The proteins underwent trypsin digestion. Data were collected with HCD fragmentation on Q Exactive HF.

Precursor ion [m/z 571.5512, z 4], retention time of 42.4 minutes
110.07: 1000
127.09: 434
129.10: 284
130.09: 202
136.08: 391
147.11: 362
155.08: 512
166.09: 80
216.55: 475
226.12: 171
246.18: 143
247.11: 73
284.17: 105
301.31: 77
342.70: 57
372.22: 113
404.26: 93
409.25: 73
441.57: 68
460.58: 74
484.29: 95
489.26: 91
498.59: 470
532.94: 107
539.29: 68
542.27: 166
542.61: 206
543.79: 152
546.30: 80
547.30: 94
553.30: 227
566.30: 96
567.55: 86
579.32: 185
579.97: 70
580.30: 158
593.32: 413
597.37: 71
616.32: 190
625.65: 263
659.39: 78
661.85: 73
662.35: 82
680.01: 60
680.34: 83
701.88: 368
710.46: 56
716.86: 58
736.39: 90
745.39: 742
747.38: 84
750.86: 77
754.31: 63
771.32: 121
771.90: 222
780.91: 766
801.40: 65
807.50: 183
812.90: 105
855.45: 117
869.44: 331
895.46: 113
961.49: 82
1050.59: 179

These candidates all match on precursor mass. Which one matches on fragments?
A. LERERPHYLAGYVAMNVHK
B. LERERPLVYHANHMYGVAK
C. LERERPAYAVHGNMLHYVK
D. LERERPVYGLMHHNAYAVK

Option C: LERERPAYAVHGNMLHYVK. A count of matched b and y ions gives 6 for A, 3 for B, 20 for C and 4 for D.

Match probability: 0.99
Identified fragments:
m/z 110.07: imm. H
m/z 129.10: y1-18
m/z 130.09: y1-17
m/z 136.08: imm. Y
m/z 147.11: y1
m/z 246.18: y2
m/z 342.70: b5^2
m/z 409.25: y3
m/z 441.57: b11^3
m/z 460.58: b12^3
m/z 498.59: b13^3
m/z 542.27: b14^3
m/z 542.61: b14^3+i
m/z 543.79: b9^2
m/z 546.30: y4
m/z 579.97: b15^3
m/z 593.32: b10^2
m/z 625.65: b16^3
m/z 659.39: y5
m/z 661.85: b11^2
m/z 662.35: b11^2+i
m/z 680.01: b17^3
m/z 680.34: b17^3+i
m/z 747.38: b13^2
m/z 812.90: b14^2
m/z 869.44: b15^2
m/z 961.49: y8
Apparently also in the isolation window: GPASGGTHGGEPLLSLHK (3+), giving b2 155.08, b3 226.12, y2 284.17, y4 484.29, y5 597.37, y6 710.46, y10 1050.59